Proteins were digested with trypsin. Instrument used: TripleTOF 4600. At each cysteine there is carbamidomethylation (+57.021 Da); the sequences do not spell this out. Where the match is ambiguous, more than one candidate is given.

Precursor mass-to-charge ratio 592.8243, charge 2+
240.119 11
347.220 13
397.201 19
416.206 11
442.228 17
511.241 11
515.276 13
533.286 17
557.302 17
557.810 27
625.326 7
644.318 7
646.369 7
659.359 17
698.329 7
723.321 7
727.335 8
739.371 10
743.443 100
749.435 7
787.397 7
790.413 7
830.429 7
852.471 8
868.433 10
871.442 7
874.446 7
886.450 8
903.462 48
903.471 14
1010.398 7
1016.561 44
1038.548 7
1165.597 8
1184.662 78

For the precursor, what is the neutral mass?
(m/z − 1.00728) × 2 = 1183.634 Da.

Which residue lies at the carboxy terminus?
K (lysine).

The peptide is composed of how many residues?
Residues: 11.

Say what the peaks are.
[(515.276, "y5-18"), (533.286, "y5"), (557.302, "y10^2"), (646.369, "y6"), (743.443, "y7"), (886.450, "y8-17"), (903.462, "y8"), (1016.561, "y9"), (1038.548, "b10")]

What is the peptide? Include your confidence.
* APLCPIADSIK, probability 99%

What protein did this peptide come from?
MGC53266 protein (prc1.2.S, Q7ZXD0), residues 267 to 277.

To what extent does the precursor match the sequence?
The calculated m/z equals 592.8208; accordingly, the error equals +5.9 ppm.

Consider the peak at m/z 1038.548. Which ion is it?
The signal at m/z 1038.548 is annotated b10: the first 10 residues (APLCPIADSI), charge 1+.

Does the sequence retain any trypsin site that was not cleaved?
No site was missed.